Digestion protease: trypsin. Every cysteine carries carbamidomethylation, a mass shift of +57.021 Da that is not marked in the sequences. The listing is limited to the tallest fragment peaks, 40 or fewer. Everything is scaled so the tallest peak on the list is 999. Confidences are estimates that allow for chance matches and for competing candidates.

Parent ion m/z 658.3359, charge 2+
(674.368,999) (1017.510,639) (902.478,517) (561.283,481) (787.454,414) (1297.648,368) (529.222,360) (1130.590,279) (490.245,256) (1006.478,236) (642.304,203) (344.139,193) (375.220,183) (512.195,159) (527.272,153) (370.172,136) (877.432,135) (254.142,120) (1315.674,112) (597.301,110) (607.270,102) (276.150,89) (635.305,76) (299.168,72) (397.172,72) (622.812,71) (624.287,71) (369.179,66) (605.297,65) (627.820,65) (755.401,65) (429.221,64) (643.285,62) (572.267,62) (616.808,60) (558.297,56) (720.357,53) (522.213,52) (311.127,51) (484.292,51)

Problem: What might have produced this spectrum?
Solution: ANLDDILADVEK (confidence 99%)

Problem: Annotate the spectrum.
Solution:
y6: 674.368
y9: 1017.510
y8: 902.478
y5: 561.283
y7: 787.454
b5: 529.222
y10: 1130.590
y4: 490.245
b6: 642.304
y3: 375.220
b5-NH3: 512.195
prec: 1315.674
y2: 276.150
b3: 299.168
b4-NH3: 397.172
y11^2+: 622.812
b6-H2O: 624.287
b7: 755.401

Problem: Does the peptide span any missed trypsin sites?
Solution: No missed sites.

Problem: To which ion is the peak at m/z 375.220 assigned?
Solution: Peak at m/z 375.220, assigned y3: the last 3 residues (VEK), charge 1+.

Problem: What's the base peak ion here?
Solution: m/z 674.368 = y6; the last 6 residues (LADVEK), charge 1+.

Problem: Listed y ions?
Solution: y2, y3, y4, y5, y6, y7, y8, y9, y10 and y11.